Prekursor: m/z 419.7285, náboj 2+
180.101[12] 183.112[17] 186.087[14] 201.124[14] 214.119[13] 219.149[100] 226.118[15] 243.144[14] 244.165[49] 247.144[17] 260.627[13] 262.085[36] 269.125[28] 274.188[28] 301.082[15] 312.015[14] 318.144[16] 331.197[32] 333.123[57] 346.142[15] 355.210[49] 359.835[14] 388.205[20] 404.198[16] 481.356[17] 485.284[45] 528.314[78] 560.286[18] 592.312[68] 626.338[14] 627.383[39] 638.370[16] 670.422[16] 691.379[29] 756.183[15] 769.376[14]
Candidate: FVM(ox)NAIK, 90%
PTMs: oxidation on M3
Calculated monoisotopic mass: 837.4419 Da
Precursor mass error: +0.7 ppm
Cleavages seen: 2 of 6
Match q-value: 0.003
Source protein: Uncharacterized protein (CT1940, Q8KB51)
Location: 300-306
Order not shown by the fragments: M3-K7
Ion assignments: 219.149 [a2]; 247.144 [b2]; 333.123 [internal M(ox)NA]; 528.314 [y5-CH4SO]; 592.312 [y5]; 627.383 [y6-CH4SO]; 691.379 [y6]

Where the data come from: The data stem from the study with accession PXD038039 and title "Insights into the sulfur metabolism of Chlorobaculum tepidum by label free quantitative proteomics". Organism of origin: Chlorobaculum tepidum TLS. The sample: material: whole cell lysate; time: 20 hours post incubation. Digested with trypsin. Fragmentation | HCD.